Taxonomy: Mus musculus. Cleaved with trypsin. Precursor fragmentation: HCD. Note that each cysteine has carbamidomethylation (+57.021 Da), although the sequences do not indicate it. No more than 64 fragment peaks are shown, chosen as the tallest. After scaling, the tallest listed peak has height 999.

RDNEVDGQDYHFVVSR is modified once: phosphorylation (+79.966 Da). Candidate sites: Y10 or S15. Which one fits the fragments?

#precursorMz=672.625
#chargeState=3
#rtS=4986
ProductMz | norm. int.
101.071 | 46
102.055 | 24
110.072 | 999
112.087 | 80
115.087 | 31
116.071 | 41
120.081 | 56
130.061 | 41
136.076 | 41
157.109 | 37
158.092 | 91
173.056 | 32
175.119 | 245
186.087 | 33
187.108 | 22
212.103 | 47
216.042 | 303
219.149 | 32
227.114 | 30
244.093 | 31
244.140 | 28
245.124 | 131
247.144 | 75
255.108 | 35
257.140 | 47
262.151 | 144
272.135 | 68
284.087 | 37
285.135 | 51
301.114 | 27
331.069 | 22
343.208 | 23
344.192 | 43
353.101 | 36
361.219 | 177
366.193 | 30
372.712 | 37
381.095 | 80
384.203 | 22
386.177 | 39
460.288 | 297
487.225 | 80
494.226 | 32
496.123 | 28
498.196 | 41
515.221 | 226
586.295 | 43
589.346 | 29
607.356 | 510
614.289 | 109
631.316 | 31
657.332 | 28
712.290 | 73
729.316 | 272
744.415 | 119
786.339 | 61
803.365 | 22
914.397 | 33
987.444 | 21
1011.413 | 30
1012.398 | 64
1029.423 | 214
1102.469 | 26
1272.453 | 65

y3 at 361.219, y4 at 460.288 and y5 at 607.356: consistent with Y10, not with S15. Position of the modification: Y10. Written out: RDNEVDGQDY[+79.9663]HFVVSR.

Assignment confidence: 0.99
Marked peaks: y1 = 175.119 | y2 = 262.151 | y3 = 361.219 | y4 = 460.288 | y5 = 607.356 | y6 = 744.415 | y6 2+ = 372.712 | y7 = 987.444 | y7 2+ = 494.226 | y8 = 1102.469 | b2 = 272.135 | b3 = 386.177 | b4 = 515.221 | b5 = 614.289 | b6 = 729.316 | b7 = 786.339 | b8 = 914.397 | b9 = 1029.423 | b10 = 1272.453 | y1-H2O = 157.109 | y1-NH3 = 158.092 | y2-NH3 = 245.124 | y3-H2O = 343.208 | y3-NH3 = 344.192 | y5-H2O = 589.346 | b2-NH3 = 255.108 | b4-NH3 = 498.196 | b6-NH3 = 712.290 | b9-H2O = 1011.413 | b9-NH3 = 1012.398 | a2 = 244.140 | a4 = 487.225 | a5 = 586.295 | DG internal = 173.056 | GQ internal = 186.087 | VS internal = 187.108 | FV-CO internal = 219.149 | NE internal = 244.093 | FV internal = 247.144 | HF-CO internal = 257.140 | HF internal = 285.135 | DGQ internal = 301.114 | Y[+79.9663]H-CO internal = 353.101 | Y[+79.9663]H internal = 381.095 | HFV internal = 384.203 | DY[+79.9663]H internal = 496.123 | Q immonium = 101.071 | E immonium = 102.055 | H immonium = 110.072 | R-NH3 immonium = 112.087 | F immonium = 120.081 | Y immonium = 136.076 | Y(ph) immonium = 216.042